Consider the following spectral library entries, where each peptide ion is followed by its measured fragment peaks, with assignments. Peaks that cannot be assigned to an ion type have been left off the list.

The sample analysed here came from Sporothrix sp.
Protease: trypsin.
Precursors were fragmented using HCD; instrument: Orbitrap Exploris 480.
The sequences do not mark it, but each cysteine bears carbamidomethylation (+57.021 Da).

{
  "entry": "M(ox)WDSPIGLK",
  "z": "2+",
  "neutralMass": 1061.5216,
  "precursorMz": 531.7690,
  "Mz": [129.10, 729.42, 147.11, 306.13, 499.77, 614.39, 317.22, 130.09, 527.36, 915.49, 268.17, 159.09],
  "int": [999, 983, 900, 681, 598, 587, 581, 556, 467, 297, 216, 213],
  "ion": ["y1-18", "y7", "y1", "a2", "prec-64^2", "y6", "y3", "y1-17", "y5", "y8", "PIG internal", "imm. W"]
}
Conf.: near certain, 99%

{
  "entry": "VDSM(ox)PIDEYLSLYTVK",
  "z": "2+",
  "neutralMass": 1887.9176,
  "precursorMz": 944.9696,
  "Mz": [1440.77, 284.12, 302.13, 1230.63, 431.16, 183.15, 710.41, 215.10, 913.47, 136.08, 147.11, 449.17, 235.07, 510.29, 347.23, 986.56, 823.50, 1115.60, 720.89, 129.10, 326.17, 217.06, 912.97, 211.14, 455.21, 623.38, 246.18, 1343.71, 731.36],
  "int": [999, 585, 576, 477, 413, 401, 276, 259, 259, 248, 237, 219, 206, 196, 196, 190, 185, 184, 178, 176, 155, 152, 147, 137, 133, 116, 111, 109, 94],
  "ion": ["y12", "b3-18", "b3", "y10", "b4-18", "PI-28 internal", "y6", "b2", "prec-64^2 M+1", "imm. Y", "y1", "b4", "SM(ox) internal", "y4", "y3", "y8", "y7", "y9", "y12^2", "y1-18", "PID internal", "SM(ox)-18 internal", "prec-64^2", "PI internal", "PIDE internal", "y5", "y2", "y11", "PIDEYL internal"]
}
Conf.: near certain, 99%

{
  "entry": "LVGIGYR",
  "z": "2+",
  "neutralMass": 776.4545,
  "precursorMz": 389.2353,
  "Mz": [565.31, 175.12, 185.16, 136.08, 664.37, 158.09, 395.20, 378.18, 213.16, 338.18],
  "int": [999, 737, 674, 346, 186, 166, 110, 110, 104, 90],
  "ion": ["y5", "y1", "a2", "imm. Y", "y6", "y1-17", "y3", "y3-17", "b2", "y2"]
}
Conf.: near certain, 98%

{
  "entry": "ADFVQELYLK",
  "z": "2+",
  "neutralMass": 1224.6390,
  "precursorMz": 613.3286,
  "Mz": [120.08, 793.44, 136.08, 334.14, 892.51, 147.11, 776.42, 423.26, 665.39, 129.10, 371.19, 159.08, 260.20, 536.34, 187.07, 130.09, 258.11, 534.26, 775.43],
  "int": [999, 309, 229, 204, 171, 150, 133, 129, 104, 95, 94, 89, 89, 87, 87, 73, 66, 62, 59],
  "ion": ["imm. F", "y6", "imm. Y", "b3", "y7", "y1", "y6-17", "y3", "y5", "y1-18", "QEL internal", "a2", "y2", "y4", "b2", "y1-17", "QE internal", "QELY internal", "y6-18"]
}
Conf.: near certain, 99%